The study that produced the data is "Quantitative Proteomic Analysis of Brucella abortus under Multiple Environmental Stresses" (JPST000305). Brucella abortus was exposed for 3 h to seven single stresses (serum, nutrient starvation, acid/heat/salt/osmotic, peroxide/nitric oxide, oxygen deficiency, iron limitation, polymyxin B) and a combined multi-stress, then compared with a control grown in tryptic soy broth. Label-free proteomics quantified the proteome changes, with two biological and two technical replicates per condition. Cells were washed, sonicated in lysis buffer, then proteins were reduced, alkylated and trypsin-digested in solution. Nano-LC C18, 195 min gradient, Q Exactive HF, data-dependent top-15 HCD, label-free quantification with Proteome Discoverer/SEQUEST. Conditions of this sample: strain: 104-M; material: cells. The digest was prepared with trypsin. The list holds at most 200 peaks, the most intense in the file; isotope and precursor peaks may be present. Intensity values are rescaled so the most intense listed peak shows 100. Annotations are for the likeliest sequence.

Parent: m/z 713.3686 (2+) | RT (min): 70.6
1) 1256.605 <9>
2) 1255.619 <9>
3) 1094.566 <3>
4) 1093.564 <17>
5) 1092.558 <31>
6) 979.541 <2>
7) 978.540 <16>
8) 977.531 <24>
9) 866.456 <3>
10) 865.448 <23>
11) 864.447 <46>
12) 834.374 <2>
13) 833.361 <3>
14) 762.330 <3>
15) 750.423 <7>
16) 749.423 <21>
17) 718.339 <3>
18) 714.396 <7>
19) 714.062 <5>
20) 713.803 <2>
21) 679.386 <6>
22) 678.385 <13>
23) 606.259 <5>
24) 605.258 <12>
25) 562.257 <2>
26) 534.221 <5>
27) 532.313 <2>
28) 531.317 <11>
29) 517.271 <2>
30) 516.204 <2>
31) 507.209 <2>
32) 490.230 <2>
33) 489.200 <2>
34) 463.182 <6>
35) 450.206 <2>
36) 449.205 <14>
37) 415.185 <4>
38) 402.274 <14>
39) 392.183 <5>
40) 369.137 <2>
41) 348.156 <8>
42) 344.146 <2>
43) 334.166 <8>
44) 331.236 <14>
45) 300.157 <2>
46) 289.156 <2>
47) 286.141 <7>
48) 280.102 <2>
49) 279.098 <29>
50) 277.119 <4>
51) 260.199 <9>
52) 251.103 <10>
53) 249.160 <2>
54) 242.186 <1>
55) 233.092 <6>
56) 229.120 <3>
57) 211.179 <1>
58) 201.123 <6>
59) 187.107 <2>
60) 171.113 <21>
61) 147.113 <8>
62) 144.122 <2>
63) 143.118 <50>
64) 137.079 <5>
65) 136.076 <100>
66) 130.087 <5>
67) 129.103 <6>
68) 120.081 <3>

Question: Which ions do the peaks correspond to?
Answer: 147.113: y1; 260.199: y2; 331.236: y3; 402.274: y4; 531.317: y5; 678.385: y6; 749.423: y7; 864.447: y8; 977.531: y9; 1092.558: y10; 1255.619: y11; 171.113: b2; 449.205: b4; 129.103: y1-H2O; 130.087: y1-NH3; 242.186: y2-H2O; 143.118: a2; 201.123: internal DI-CO; 229.120: internal DI; 251.103: internal YD-CO; 277.119: internal FE; 279.098: internal YD; 300.157: internal IDA; 344.146: internal DID; 348.156: internal AFE; 392.183: internal LYD; 415.185: internal DIDA; 463.182: internal DAFE; 507.209: internal YDID; 120.081: immonium F; 136.076: immonium Y; 137.079: immonium Y isotope; 144.122: a2 isotope; 280.102: internal YD isotope; 450.206: b4 isotope; 679.386: y6 isotope; 750.423: y7 isotope; 865.448: y8 isotope; 866.456: y8 2nd isotope; 978.540: y9 isotope; 979.541: y9 2nd isotope; 1093.564: y10 isotope; 1094.566: y10 2nd isotope

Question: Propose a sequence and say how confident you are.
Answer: GLYDIDAFEAALK
ID confidence: 99%
Other possibilities: none close

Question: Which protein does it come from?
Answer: Cyclic beta 1-2 glucan synthetase (BruAb1_0108, Q57FR0), residues 726 to 738.

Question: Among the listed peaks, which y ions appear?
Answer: y1, y2, y3, y4, y5, y6, y7, y8, y9, y10 and y11.

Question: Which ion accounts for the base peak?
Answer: You are looking at immonium Y at m/z 136.076, which corresponds to the immonium ion of tyrosine.